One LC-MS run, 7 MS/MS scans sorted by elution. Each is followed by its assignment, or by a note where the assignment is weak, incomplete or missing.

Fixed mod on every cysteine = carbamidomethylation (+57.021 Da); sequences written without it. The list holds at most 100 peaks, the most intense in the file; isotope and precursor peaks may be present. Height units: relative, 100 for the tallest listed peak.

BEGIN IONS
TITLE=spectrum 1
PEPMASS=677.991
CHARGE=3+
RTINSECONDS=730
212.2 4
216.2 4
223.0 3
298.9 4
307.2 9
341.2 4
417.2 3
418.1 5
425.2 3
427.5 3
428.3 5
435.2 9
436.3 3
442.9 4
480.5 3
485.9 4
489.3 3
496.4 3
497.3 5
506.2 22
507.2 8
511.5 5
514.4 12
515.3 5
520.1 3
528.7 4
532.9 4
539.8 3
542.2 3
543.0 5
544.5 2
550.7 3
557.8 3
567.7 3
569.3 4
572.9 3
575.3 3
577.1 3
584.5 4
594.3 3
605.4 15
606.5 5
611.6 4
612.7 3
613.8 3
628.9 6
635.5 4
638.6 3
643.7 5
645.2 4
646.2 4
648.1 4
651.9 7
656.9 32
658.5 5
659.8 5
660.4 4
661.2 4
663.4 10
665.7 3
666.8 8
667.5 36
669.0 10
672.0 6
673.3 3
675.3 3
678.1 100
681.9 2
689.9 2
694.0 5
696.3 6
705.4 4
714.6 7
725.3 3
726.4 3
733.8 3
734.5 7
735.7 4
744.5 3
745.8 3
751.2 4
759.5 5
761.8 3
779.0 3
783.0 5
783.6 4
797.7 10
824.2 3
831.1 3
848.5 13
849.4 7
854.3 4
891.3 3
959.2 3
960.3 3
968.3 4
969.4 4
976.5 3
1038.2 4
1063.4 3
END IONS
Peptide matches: {"KVASQPNENSQNEVAQCK picked at isotope +1": "firm, 98%"}
Formula: C81H135N27O32S
Calculated monoisotopic mass: 2029.9487 Da
Intensity explained: 21%
Cleavages seen: 8 of 17
Order not shown by the fragments: K1-Q5, P6-S10, C17-K18
Fragment annotation:
307.2	y2
435.2	y3
436.3	y3+i
496.4	b5-H2O
497.3	b5-NH3
506.2	y4
507.2	y4+i
514.4	b5
515.3	b5+i
605.4	y5
606.5	y5+i
734.5	y6
759.5	y13(2+)
848.5	y7
849.4	y7+i
976.5	y8

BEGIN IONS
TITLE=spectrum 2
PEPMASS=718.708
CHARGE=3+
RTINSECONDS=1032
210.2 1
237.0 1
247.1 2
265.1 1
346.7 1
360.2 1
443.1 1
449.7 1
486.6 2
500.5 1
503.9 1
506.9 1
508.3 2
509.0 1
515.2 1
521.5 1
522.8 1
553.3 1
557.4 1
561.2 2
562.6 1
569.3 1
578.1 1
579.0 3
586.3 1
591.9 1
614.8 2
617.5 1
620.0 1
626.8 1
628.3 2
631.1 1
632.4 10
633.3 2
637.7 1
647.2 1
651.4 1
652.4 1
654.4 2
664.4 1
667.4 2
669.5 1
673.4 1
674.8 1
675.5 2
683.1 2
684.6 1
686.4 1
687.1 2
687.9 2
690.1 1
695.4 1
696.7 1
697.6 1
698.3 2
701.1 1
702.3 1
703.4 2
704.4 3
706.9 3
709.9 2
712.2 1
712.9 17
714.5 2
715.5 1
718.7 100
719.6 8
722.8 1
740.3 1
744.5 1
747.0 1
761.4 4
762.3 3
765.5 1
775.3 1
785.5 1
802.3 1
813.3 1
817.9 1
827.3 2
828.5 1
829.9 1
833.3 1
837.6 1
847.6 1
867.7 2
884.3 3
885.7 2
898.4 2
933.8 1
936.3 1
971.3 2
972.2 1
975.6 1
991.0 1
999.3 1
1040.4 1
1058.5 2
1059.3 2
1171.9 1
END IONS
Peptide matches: {"GSDLRVHFKNTHEAAMALR picked at isotope +1": "good, 95%"}
Formula: C92H149N31O27S
Calculated monoisotopic mass: 2152.0960 Da
Intensity explained: 9%
Cleavages seen: 7 of 18
Order not shown by the fragments: G1-R5, V6-H7, F8-K9, N10-T11, A15-R19
Fragment annotation:
265.1	b5(2+)
449.7	y8(2+)
557.4	y10(2+)
561.2	y5
632.4	y6
633.3	y6+i
761.4	y7
765.5	b7
898.4	y8

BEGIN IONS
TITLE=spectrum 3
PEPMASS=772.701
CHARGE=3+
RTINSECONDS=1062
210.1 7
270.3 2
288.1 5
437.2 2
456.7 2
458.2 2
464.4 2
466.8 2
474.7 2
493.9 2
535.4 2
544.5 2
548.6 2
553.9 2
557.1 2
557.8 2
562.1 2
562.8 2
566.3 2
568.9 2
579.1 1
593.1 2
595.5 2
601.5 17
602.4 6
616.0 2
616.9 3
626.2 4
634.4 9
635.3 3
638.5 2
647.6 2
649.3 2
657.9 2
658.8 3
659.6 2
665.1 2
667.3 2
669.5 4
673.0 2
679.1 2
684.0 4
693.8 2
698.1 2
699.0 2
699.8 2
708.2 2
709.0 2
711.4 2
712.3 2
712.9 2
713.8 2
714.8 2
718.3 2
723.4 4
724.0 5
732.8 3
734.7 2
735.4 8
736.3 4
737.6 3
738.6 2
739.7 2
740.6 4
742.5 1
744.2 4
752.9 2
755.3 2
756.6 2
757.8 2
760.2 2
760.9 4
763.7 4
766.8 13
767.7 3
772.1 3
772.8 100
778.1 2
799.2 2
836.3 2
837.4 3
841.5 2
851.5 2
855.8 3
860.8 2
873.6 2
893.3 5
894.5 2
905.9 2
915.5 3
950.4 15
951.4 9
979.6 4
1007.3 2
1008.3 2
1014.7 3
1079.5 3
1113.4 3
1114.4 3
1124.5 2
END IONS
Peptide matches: {"SAEAKEKIETDYGGTTGLCER picked at isotope +1": "firm, 99%"}
Formula: C95H155N27O38S
Calculated monoisotopic mass: 2314.0747 Da
Intensity explained: 24%
Cleavages seen: 8 of 20
Order not shown by the fragments: S1-E3, A4-T10, G17-R21
Fragment annotation:
288.1	b3
544.5	b10(2+)
557.1	y10(2+)
601.5	b11(2+)
634.4	y5
635.3	y5+i
718.3	y6-NH3
735.4	y6
736.3	y6+i
740.6	b14(2+)
836.3	y7
893.3	y8
894.5	y8+i
950.4	y9
951.4	y9+i
1014.7	y18(2+)
1113.4	y10

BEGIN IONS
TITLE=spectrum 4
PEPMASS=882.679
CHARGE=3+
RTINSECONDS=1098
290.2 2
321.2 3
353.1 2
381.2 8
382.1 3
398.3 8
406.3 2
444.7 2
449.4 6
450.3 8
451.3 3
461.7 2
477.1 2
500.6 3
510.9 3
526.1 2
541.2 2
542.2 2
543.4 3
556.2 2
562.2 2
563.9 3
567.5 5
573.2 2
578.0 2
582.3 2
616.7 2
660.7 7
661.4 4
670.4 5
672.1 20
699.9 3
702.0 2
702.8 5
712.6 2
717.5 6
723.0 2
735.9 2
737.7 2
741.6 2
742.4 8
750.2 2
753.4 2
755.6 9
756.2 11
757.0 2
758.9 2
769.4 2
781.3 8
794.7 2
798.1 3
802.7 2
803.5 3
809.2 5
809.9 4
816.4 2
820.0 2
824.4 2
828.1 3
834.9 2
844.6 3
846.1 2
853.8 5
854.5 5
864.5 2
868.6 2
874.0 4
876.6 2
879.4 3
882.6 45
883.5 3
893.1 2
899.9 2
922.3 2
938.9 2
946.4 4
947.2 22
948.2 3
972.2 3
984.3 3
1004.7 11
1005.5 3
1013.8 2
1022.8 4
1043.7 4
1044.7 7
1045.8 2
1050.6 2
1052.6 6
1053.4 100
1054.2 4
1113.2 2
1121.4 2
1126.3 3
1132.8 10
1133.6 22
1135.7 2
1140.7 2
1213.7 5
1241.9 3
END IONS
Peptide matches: {"YGCCPDGETTALGPRNDGCDNCR picked at isotope +1": "fair, 65%", "YGCCPDGETTALGPRN(deam)DGCDNCR": "speculative, 35%"}
Deamidation and a 13C precursor both add about 1 Da.
Fragment annotation (best match):
381.2	b3
382.1	b3+i
541.2	b4
717.5	y12(2+)
781.3	y6
947.2	y17(2+)
1004.7	y18(2+)
1053.4	y19(2+)
1132.8	y20(2+)

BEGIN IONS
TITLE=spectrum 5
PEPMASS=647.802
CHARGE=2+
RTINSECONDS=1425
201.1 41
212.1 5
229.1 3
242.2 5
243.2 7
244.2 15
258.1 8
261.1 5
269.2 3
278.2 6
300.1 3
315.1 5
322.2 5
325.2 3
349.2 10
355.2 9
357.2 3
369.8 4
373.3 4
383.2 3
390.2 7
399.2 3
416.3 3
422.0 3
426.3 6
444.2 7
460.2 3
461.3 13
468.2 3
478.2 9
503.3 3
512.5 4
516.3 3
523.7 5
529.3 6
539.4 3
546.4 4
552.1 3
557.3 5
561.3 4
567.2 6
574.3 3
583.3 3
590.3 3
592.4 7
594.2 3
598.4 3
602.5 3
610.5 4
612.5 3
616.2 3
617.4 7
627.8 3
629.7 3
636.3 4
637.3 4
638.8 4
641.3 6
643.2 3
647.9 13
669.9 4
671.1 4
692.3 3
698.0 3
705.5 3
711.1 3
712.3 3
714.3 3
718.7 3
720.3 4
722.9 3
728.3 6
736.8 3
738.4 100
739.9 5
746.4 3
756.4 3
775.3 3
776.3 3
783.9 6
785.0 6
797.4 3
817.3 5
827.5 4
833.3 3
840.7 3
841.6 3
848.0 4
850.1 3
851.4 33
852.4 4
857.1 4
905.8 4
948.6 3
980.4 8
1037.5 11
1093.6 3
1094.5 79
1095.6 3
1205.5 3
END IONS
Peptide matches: {"AEGGELPYEAMK": "firm, 99%"}
Formula: C56H87N13O20S
Calculated monoisotopic mass: 1293.5911 Da
Intensity explained: 53%
Cleavages seen: 9 of 11
Order not shown by the fragments: A1-E2, M11-K12
Fragment annotation:
201.1	b2
258.1	b3
278.2	y2
315.1	b4
349.2	y3
416.3	a5
444.2	b5
460.2	y4-H2O
461.3	y4-NH3
478.2	y4
557.3	b6
636.3	b7-H2O
641.3	y5
738.4	y6
817.3	b8
851.4	y7
852.4	y7+i
980.4	y8
1037.5	y9
1094.5	y10
1095.6	y10+i

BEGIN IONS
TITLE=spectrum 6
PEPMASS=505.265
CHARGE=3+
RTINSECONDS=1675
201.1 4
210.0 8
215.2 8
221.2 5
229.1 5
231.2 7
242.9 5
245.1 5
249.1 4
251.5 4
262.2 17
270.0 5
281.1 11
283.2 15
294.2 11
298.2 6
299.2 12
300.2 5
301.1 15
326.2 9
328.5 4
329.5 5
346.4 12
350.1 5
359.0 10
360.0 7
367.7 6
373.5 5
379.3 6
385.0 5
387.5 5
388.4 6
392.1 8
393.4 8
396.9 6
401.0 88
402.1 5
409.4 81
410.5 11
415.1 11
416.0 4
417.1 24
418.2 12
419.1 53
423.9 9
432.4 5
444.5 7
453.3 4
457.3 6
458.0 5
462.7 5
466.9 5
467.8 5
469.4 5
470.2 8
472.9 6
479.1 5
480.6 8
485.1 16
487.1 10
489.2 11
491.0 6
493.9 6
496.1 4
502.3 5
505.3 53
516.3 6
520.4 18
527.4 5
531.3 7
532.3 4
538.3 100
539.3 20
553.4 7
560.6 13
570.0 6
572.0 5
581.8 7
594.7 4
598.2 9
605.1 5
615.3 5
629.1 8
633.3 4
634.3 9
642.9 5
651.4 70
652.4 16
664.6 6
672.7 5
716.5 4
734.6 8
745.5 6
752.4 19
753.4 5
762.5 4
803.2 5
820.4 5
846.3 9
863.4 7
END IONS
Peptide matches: {"WKK(carb)EFTLEFSR": "fair, 80%", "WK(carb)KEFTLEFSR": "speculative, 10%"}
Localization is not certain.
Fragment annotation (best match):
262.2	y2
326.2	y5(2+)
401.0	y9(3+)
409.4	y3
410.5	y3+i
520.4	y4-H2O
538.3	y4
539.3	y4+i
615.3	b4
634.3	y5-NH3
651.4	y5
652.4	y5+i
752.4	y6
753.4	y6+i

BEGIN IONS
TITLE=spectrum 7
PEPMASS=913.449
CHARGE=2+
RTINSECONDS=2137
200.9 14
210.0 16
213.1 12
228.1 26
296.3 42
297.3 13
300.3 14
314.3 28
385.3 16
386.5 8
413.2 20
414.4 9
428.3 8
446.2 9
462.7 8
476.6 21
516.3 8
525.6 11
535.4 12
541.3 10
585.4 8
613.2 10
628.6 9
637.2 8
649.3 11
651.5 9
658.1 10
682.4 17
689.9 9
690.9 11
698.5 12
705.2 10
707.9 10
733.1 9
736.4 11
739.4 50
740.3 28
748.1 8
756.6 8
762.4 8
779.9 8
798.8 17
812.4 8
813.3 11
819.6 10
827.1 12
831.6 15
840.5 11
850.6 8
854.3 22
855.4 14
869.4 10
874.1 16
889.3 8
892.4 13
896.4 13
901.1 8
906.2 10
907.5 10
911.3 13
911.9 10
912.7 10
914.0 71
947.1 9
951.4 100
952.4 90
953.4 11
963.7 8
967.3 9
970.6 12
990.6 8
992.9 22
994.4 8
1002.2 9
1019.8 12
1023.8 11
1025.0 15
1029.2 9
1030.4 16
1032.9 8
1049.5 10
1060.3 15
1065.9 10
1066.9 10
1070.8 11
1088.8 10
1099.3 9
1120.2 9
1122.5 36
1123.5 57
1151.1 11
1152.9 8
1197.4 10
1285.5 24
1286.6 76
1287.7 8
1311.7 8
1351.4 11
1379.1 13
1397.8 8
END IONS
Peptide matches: {"ISLVQYGNPN(deam)GFSAMAR": "firm, 98%"}
Formula: C80H124N22O25S
Calculated monoisotopic mass: 1824.8829 Da
Intensity explained: 28%
Cleavages seen: 8 of 16
Order not shown by the fragments: I1-L3, G7-N8, F12-R17
Fragment annotation:
228.1	y2-H2O
296.3	b3-H2O
314.3	b3
385.3	a4
413.2	b4
541.3	b5
682.4	y6
739.4	y7
740.3	y7+i
748.1	y14-H2O(2+)
854.3	y8
855.4	y8+i
951.4	y9
1122.5	y11
1285.5	y12

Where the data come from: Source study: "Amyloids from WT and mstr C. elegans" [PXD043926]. Sampled organism(s): Caenorhabditis elegans. Conditions of this sample: strain: N2; genotype: wild type; material: whole worms; time: young adult; extract: amyloid enrichment (water-recovered, NaCl-precipitated insoluble fraction). Digestion protease: trypsin. Which instrument and fragmentation? Orbitrap Fusion Lumos and HCD. Fragment m/z values are accurate only to about 0.5.